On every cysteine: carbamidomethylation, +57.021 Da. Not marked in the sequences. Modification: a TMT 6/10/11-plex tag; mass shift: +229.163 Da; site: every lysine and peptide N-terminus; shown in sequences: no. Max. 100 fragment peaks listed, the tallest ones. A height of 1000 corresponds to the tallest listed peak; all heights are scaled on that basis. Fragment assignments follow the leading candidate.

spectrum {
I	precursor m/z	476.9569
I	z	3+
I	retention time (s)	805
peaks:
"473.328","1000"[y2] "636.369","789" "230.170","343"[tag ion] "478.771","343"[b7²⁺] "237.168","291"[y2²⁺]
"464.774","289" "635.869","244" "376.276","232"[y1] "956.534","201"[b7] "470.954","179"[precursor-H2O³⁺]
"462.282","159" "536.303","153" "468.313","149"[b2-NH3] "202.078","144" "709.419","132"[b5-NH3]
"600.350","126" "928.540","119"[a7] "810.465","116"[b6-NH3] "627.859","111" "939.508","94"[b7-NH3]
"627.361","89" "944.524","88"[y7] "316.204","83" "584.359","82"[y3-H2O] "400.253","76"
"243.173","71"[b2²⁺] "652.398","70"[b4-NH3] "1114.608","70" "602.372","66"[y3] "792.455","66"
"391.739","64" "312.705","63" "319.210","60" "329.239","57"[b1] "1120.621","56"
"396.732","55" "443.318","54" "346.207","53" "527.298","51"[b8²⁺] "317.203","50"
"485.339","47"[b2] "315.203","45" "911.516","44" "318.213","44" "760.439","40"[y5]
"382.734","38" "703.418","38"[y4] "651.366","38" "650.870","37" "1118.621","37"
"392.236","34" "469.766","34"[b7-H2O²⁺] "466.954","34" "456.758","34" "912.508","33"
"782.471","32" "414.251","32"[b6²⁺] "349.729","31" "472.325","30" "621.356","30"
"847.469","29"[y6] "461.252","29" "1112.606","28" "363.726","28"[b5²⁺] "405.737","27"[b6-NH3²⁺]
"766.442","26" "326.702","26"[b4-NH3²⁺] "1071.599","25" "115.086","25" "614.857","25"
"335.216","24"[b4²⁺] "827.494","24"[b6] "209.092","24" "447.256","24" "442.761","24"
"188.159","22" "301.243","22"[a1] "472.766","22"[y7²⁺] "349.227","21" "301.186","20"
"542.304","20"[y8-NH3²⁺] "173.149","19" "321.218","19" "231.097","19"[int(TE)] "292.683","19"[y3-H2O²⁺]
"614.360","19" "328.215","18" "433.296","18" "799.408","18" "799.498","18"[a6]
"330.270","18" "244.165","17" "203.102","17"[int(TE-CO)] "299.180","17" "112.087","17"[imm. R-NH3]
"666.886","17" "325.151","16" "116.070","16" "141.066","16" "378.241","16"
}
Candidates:
#1 VRPSGTEPK (0.99)
Modified residues: only the fixed ones | Calculated monoisotopic mass: 1427.8502 Da | Error: -0.9 ppm | Share of listed intensity explained: 52% | Backbone bonds with an ion: 8 of 8 | Cleavage: one end was not made by the enzyme

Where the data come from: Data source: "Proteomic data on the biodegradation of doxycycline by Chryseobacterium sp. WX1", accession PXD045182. Sample source (organism): Chryseobacterium sp. P567. Recorded for this sample: strain: WX1; material: cells; time: 24 h; medium: doxycycline degradation medium. Proteins were cut into peptides with trypsin. Spectra from Orbitrap Exploris 480, fragmentation method HCD.